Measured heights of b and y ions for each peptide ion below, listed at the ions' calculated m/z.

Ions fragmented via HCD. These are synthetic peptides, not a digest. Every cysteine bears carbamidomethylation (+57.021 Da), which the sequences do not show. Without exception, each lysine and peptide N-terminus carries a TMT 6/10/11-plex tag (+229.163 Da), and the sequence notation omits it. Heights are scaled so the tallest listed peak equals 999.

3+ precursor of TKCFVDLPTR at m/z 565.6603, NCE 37
* 175.12 -> 210 y1,
* 276.17 -> 10 y2,
* 331.22 -> 20 b1,
* 344.74 -> 30 b2(2+),
* 373.22 -> 80 y3,
* 424.76 -> 70 b3(2+),
* 486.30 -> 669 y4,
* 498.29 -> 120 b4(2+),
* 547.83 -> 60 b5(2+),
* 601.33 -> 50 y5,
* 605.34 -> 999 b6(2+),
* 661.88 -> 150 b7(2+),
* 682.88 -> 30 y9(2+),
* 700.40 -> 30 y6,
* 710.41 -> 10 b8(2+),
* 760.93 -> 60 b9(2+),
* 847.47 -> 30 y7,
* 1007.50 -> 40 y8,
* 1209.67 -> 20 b6

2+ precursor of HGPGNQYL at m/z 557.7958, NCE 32
* 132.10 -> 20 y1,
* 289.67 -> 20 b4(2+),
* 295.17 -> 100 y2,
* 346.69 -> 220 b5(2+),
* 367.23 -> 150 b1,
* 410.72 -> 999 b6(2+),
* 424.25 -> 110 b2,
* 492.25 -> 120 b7(2+),
* 578.32 -> 40 b4,
* 692.37 -> 140 b5,
* 748.36 -> 10 y7,
* 820.43 -> 120 b6

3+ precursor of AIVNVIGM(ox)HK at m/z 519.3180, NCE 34
* 257.17 -> 450 y2(2+),
* 301.21 -> 80 b1,
* 330.69 -> 130 y3(2+),
* 359.20 -> 250 y4(2+),
* 376.28 -> 549 y1,
* 414.29 -> 220 b2,
* 415.74 -> 110 y5(2+),
* 465.28 -> 30 y6(2+),
* 513.33 -> 609 y2,
* 522.30 -> 10 y7(2+),
* 627.40 -> 999 b4,
* 660.37 -> 50 y3,
* 717.39 -> 290 y4,
* 726.47 -> 749 b5,
* 830.48 -> 40 y5,
* 839.56 -> 110 b6,
* 896.58 -> 110 b7,
* 1043.61 -> 20 b8

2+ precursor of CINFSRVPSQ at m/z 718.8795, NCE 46
* 147.08 -> 310 y1,
* 234.11 -> 420 y2,
* 331.16 -> 390 y3,
* 390.20 -> 999 b1,
* 430.23 -> 70 y4,
* 503.28 -> 360 b2,
* 504.27 -> 180 b6(2+),
* 586.33 -> 50 y5,
* 617.33 -> 799 b3,
* 673.36 -> 50 y6,
* 764.40 -> 240 b4,
* 820.43 -> 40 y7,
* 851.43 -> 200 b5,
* 934.47 -> 70 y8,
* 1047.56 -> 50 y9